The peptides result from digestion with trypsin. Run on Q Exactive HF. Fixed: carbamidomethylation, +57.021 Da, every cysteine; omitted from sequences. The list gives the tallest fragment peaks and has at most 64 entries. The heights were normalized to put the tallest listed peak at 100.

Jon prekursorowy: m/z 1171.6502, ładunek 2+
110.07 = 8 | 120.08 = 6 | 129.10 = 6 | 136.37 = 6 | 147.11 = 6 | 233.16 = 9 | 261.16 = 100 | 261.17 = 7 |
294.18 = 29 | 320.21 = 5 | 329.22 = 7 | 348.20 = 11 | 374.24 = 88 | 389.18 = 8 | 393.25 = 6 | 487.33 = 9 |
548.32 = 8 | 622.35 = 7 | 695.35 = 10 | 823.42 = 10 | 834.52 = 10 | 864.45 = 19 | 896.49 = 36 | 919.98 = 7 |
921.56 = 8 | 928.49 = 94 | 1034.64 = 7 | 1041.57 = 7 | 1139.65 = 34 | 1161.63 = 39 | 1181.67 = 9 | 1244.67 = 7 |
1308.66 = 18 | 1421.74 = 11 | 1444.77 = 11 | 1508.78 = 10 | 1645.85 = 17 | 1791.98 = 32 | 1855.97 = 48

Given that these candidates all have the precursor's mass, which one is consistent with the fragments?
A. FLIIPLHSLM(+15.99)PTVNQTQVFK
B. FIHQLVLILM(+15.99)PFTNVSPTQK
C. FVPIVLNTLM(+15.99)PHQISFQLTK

A fits best. Series b and y, matched ions: 20 for A, 3 for B and 1 for C.

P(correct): 0.99
Ion assignments:
261.16: b2
928.49: y16++
374.24: b3
1855.97: y16
1161.63: y10
896.49: y16-CH4SO++
1139.65: parent-CH4SO++
1791.98: y16-CH4SO
294.18: y2
864.45: y7
1308.66: y11
1444.77: y13-CH4SO
348.20: PLH internal
1421.74: y12
1508.78: y13
823.42: y14++
695.35: PLHSLM(+15.99) internal
834.52: b7
487.33: b4
233.16: a2
1181.67: b10
110.07: H immonium
548.32: PLHSL internal
921.56: b8
622.35: y5
1244.67: y11-CH4SO
1041.57: y18++
919.98: y16-NH3++
1034.64: b9
393.25: y3
120.08: F immonium
147.11: y1
129.10: y1-H2O